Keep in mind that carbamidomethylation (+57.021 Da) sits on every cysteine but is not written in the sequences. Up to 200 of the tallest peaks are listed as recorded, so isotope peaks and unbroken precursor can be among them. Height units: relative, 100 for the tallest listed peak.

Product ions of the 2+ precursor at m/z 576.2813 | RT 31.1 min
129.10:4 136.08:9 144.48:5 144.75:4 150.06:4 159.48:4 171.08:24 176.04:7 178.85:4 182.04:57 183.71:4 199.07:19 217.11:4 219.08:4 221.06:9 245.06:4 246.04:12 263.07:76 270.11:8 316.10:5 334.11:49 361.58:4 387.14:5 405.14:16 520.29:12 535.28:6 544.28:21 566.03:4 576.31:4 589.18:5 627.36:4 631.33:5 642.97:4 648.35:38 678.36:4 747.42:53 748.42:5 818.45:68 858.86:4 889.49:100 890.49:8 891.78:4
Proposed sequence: DM[Oxidation]AAVQRTLM (0.99)
Mods: oxidation on M2; Precursor error: +0.5 ppm; Cleavages seen: 6 of 9; Residues whose order the peaks leave open: D1-M2, R7-L9
Assigned peaks: y1 150.06, y4 520.29, y5 648.35, y6 747.42, y7 818.45, y8 889.49, b2 263.07, b3 334.11, b4 405.14, y5-NH3 631.33, b2-CH4SO 199.07, b2-H2O 245.06, b3-CH4SO 270.11, b3-H2O 316.10, b4-H2O 387.14, parent-CH4SO++ 544.28, internal-M[Oxidation]A 219.08, y6 isotope 748.42, y8 isotope 890.49

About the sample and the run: The sample comes from Homo sapiens. The peptide ions were fragmented by HCD.